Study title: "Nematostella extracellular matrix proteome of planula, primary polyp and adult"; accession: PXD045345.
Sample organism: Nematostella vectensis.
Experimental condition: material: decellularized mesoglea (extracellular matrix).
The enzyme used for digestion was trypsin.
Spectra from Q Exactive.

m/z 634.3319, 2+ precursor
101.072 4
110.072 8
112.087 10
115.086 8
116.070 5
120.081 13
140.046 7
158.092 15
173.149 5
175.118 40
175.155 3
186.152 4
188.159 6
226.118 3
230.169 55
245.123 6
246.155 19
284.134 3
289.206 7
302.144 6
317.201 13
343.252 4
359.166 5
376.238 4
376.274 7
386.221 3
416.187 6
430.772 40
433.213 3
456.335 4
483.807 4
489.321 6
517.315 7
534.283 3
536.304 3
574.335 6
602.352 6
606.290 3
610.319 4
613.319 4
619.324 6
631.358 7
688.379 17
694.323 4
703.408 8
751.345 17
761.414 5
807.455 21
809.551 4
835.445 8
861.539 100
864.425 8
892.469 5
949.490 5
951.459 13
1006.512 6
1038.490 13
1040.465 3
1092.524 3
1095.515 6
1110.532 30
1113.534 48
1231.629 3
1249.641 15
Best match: [+229.1629]-SSLGGGFGGGSR
P(correct): 99%
Modifications: a TMT 6/10/11-plex tag on the N-terminus | Precursor error: -2.1 ppm | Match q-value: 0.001 | Protein match: Keratin, type I cytoskeletal 9 (KRT9, P35527) | Species: Homo sapiens | Precursor neutral mass: 1266.649 Da | Specificity: one end was not made by the enzyme | Stretches of unproven order: none
Interpreted peaks: 175.118 is y1 | 433.213 is y5 | 694.323 is y8 | 751.345 is y9 | 864.425 is y10 | 951.459 is y11 | 317.201 is b1 | 517.315 is b3 | 574.335 is b4 | 631.358 is b5 | 688.379 is b6 | 835.445 is b7 | 892.469 is b8 | 949.490 is b9 | 1006.512 is b10 | 158.092 is y1-NH3 | 245.123 is y2-NH3 | 302.144 is y3-NH3 | 359.166 is y4-NH3 | 416.187 is y5-NH3 | 386.221 is b2-H2O | 289.206 is a1 | 376.238 is a2 | 489.321 is a3 | 807.455 is a7 | 112.087 is Imm-R-NH3 | 120.081 is Imm-F | 230.169 is whole tag